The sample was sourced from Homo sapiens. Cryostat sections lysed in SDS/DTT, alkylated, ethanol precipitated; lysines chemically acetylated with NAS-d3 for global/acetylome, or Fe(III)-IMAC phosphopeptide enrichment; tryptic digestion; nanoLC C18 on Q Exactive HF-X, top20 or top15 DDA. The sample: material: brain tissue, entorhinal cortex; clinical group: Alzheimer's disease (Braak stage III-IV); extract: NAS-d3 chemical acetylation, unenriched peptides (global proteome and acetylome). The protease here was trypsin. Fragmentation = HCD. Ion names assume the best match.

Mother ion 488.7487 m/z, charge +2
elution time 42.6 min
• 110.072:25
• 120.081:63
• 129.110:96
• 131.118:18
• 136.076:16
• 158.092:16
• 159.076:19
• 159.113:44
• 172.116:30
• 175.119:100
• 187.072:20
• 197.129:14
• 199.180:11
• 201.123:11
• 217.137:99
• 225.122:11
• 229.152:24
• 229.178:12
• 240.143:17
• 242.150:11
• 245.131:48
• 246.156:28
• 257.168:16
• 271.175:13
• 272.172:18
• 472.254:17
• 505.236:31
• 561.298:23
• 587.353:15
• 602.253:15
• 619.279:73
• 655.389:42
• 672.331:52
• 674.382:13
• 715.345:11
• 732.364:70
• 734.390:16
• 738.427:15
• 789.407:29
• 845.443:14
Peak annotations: {"158.092": "y1-NH3", "175.119": "y1", "217.137": "a2", "245.131": "b2", "472.254": "b4", "505.236": "y5", "602.253": "y6-NH3", "619.279": "y6", "715.345": "y7-NH3", "732.364": "y7", "845.443": "y8"}
Proposed peptide: MLINGGSER [firm]
Modifications: none | Elemental formula: C39H69N13O14S | Calculated monoisotopic mass: 975.4808 Da | Mass error: +2.1 ppm | Cleavages seen: 5 of 8 | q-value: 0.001 | Protein match: Microtubule-associated protein 1B (MAP1B, P46821) | Species: Homo sapiens | Observed mass: 975.483 Da | Order not fixed by the main ion series: G5-E8